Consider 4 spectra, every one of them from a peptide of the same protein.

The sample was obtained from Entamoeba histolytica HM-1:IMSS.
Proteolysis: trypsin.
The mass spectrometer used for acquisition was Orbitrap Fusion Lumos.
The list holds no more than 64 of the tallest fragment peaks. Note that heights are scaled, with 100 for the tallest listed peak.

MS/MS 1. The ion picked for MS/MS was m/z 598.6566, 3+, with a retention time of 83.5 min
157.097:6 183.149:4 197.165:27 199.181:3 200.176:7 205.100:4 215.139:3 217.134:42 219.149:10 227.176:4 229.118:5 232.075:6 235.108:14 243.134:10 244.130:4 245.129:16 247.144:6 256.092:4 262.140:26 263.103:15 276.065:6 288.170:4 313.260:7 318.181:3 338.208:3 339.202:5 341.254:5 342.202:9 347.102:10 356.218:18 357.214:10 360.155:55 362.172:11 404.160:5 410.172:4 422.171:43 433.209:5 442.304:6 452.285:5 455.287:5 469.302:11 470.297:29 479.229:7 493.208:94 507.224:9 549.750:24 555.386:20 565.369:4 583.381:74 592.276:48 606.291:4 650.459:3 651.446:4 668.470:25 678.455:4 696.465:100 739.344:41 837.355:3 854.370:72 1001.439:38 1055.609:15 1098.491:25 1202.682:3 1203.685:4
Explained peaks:
IL-CO internal	199.181
a2	200.176
EI-CO internal	215.139
PF-CO internal	217.134
FV-CO internal	219.149
IL internal	227.176
VE internal	229.118
AC(+57.02) internal	232.075
FD-CO internal	235.108
EI internal	243.134
y2-H2O	244.130
PF internal	245.129
FV internal	247.144
y2	262.140
FD internal	263.103
C(+57.02)D internal	276.065
FVA internal	318.181
EIL-H2O internal	338.208
b3-H2O	339.202
VEI internal	342.202
AC(+57.02)D internal	347.102
EIL internal	356.218
b3	357.214
PFD internal	360.155
DFV internal	362.172
y3-H2O	404.160
FDF internal	410.172
y3	422.171
DFVA internal	433.209
a4	442.304
b4-H2O	452.285
VEIL internal	455.287
EILL internal	469.302
b4	470.297
y4	493.208
PFDF internal	507.224
y9^2+	549.750
a5	555.386
b5-H2O	565.369
b5	583.381
y5	592.276
y10^2+	606.291
a6	668.470
b6-H2O	678.455
b6	696.465
y6	739.344
y7	854.370
y8	1001.439
b9	1055.609
y9	1098.491
b10	1202.682
b10 isotope	1203.685
Proposed sequence: KVEILLPFDFVAC(+57.02)DK
How sure: secure
Also possible: none in contention

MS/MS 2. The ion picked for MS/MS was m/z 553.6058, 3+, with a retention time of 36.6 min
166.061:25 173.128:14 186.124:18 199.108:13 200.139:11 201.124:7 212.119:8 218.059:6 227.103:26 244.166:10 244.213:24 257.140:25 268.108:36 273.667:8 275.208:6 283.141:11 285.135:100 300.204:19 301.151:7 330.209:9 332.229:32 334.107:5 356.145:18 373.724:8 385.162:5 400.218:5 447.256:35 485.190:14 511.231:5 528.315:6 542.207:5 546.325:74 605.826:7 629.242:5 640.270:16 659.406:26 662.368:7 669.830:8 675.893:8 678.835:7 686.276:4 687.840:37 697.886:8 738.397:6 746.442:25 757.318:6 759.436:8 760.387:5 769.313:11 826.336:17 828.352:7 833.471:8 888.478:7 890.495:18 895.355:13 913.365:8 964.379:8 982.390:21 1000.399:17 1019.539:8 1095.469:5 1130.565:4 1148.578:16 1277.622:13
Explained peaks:
SI-CO internal	173.128
GK internal	186.124
PE-CO internal	199.108
SI internal	201.124
PE internal	227.103
a2	257.140
y5^2+	273.667
y2	275.208
b2	285.135
DGK internal	301.151
y6^2+	330.209
y3	332.229
PEE internal	356.145
y7^2+	373.724
b6^2+	385.162
VDGK internal	400.218
y4	447.256
PEEE internal	485.190
b4	511.231
y5-H2O	528.315
PEEEG internal	542.207
y5	546.325
PEEEGS internal	629.242
b5	640.270
y6	659.406
y13-H2O^2+	678.835
y13^2+	687.840
y7	746.442
b6	769.313
b7	826.336
y8	833.471
y9	890.495
b8-H2O	895.355
b8	913.365
b9-H2O	982.390
b9	1000.399
y10	1019.539
b10-H2O	1095.469
y11-H2O	1130.565
y11	1148.578
y12	1277.622
Proposed sequence: FHPEEEGSSIVDGKK
How sure: secure
Also possible: none in contention

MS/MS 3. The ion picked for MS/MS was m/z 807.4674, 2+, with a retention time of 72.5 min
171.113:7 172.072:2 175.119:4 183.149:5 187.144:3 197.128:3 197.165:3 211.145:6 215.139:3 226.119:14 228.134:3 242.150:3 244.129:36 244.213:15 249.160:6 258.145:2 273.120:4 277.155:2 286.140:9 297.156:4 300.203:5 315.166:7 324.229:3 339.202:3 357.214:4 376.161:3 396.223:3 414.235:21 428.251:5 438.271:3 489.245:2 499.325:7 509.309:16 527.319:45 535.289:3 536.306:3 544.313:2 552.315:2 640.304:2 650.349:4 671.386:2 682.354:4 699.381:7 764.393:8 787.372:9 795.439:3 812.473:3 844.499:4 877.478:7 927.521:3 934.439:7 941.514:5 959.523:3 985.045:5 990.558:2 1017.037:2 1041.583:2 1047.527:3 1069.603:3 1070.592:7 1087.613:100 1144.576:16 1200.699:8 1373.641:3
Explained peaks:
b2	171.113
IP-CO internal	183.149
IP internal	211.145
IN internal	228.134
DK internal	244.129
a3	258.145
b3	286.140
ADK internal	315.166
IPI internal	324.229
DKI internal	357.214
NNF internal	376.161
b4-H2O	396.223
b4	414.235
ADKI internal	428.251
PIIN internal	438.271
INNF internal	489.245
a5	499.325
b5-H2O	509.309
b5	527.319
y4	536.306
y9^2+	544.313
PIINN internal	552.315
y5	650.349
PIINNF internal	699.381
y6	764.393
y7	877.478
y8	990.558
y9-H2O	1069.603
y9-NH3	1070.592
y9	1087.613
y10	1200.699
Proposed sequence: VADKIPIINNFLEK
How sure: secure
Also possible: none in contention

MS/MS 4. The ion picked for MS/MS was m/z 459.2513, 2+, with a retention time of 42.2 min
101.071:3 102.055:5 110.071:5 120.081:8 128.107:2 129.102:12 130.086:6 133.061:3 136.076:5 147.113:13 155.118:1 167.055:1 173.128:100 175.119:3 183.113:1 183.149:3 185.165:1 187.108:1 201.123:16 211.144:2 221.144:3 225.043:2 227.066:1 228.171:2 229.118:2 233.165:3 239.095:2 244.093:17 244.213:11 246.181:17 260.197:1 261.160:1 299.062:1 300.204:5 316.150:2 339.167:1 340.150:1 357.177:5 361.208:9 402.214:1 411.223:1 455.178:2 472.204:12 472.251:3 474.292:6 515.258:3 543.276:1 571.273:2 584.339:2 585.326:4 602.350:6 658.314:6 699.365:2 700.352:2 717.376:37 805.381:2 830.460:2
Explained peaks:
Q immonium	101.071
y1-H2O	129.102
y1-NH3	130.086
y1	147.113
a2	173.128
b2-H2O	183.113
b2	201.123
y2-H2O	228.171
LD internal	229.118
DQ internal	244.093
y2	246.181
b3	316.150
LDQ internal	357.177
y3	361.208
DQID internal	472.204
y4	474.292
y5-H2O	584.339
y5-NH3	585.326
y5	602.350
y6-H2O	699.365
y6-NH3	700.352
y6	717.376
y7	830.460
Proposed sequence: SLDQIDVK
How sure: secure
Also possible: none in contention

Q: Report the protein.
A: Phosphoglycerate kinase (EHI_188180, C4M192).

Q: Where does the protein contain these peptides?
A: SLDQIDVK (7-14), FHPEEEGSSIVDGKK (122-136), VADKIPIINNFLEK (214-227), KVEILLPFDFVACDK (274-288).

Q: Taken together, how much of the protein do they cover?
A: The peptides cover 52 of the 415 residues, i.e. 13%.